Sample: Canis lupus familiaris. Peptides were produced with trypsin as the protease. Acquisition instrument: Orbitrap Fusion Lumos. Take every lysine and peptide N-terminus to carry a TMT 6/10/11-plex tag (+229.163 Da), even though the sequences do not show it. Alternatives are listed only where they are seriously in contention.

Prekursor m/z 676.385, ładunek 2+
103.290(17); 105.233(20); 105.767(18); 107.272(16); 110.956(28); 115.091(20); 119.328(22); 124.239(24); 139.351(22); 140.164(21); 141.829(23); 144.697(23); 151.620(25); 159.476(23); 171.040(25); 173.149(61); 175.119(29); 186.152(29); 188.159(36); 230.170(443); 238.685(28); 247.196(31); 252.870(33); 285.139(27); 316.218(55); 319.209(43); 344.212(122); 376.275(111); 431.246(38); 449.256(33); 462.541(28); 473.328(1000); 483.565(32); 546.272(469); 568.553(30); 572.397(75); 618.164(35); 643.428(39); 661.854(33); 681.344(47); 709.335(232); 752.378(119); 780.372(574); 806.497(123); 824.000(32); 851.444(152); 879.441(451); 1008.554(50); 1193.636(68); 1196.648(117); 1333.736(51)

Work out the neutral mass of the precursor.
Subtract 1.00728 from the m/z and multiply the result by 2: 1350.755 Da.

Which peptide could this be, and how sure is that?
  NSDYAVPK (secure)

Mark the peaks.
{"cleaved tag": 230.170, "a1": 316.218, "b1": 344.212, "y1": 376.275, "b2": 431.246, "y2": 473.328, "b3": 546.272, "y3": 572.397, "y4": 643.428, "a4": 681.344, "b4": 709.335, "a5": 752.378, "b5": 780.372, "y5": 806.497, "a6": 851.444, "b6": 879.441, "y7": 1008.554}

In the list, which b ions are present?
b1, b2, b3, b4, b5 and b6.

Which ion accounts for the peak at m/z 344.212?
Peak m/z 344.212 -> b1: the first residue (N), charge 1+.

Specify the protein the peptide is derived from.
Phospholipid-transporting ATPase (A0A8C0QR22), residues 853 to 860 (shared; other genes: 6).